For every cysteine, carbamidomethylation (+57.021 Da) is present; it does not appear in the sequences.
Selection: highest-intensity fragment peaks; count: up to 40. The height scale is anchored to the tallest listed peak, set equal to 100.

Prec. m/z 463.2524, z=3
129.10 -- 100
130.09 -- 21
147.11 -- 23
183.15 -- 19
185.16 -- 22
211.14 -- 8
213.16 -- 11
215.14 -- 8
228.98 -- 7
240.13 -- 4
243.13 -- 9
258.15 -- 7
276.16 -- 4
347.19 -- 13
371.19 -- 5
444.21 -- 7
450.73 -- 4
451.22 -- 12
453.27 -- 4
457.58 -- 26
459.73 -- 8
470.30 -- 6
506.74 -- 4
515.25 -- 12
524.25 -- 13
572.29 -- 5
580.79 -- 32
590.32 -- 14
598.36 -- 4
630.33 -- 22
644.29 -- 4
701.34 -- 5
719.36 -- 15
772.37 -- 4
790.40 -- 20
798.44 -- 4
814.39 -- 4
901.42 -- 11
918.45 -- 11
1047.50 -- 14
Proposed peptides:
1. KVLEQAEKDAEK: 0.99
Mods: none
Elemental formula: C59H102N16O22
Theoretical neutral mass: 1386.7355 Da
Mass error: -0.1 ppm
Bonds covered: 10 of 11
Order not shown by the fragments: K8-D9
Annotated peaks: 147.11 = y1 | 276.16 = y2 | 347.19 = y3 | 590.32 = y5 | 719.36 = y6 | 790.40 = y7 | 918.45 = y8 | 459.73 = y8++ | 1047.50 = y9 | 524.25 = y9++ | 580.79 = y10++ | 630.33 = y11++ | 470.30 = b4 | 598.36 = b5 | 798.44 = b7 | 129.10 = y1-H2O | 130.09 = y1-NH3 | 258.15 = y2-H2O | 444.21 = y4-H2O | 901.42 = y8-NH3 | 450.73 = y8-H2O++ | 451.22 = y8-NH3++ | 515.25 = y9-H2O++ | 572.29 = y10-NH3++ | 211.14 = b2-NH3 | 453.27 = b4-NH3 | 457.58 = precursor-NH3+++ | 185.16 = int(VL-CO) | 213.16 = int(VL) | 215.14 = int(LE-CO) | 243.13 = int(LE) | 371.19 = int(LEQ)

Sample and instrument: Sample conditions: organism: Metallosphaera javensis; material: whole cells; treatment: none (host monoculture). Proteins were cut into peptides with trypsin. Spectra were recorded on Orbitrap Exploris 480 using HCD fragmentation.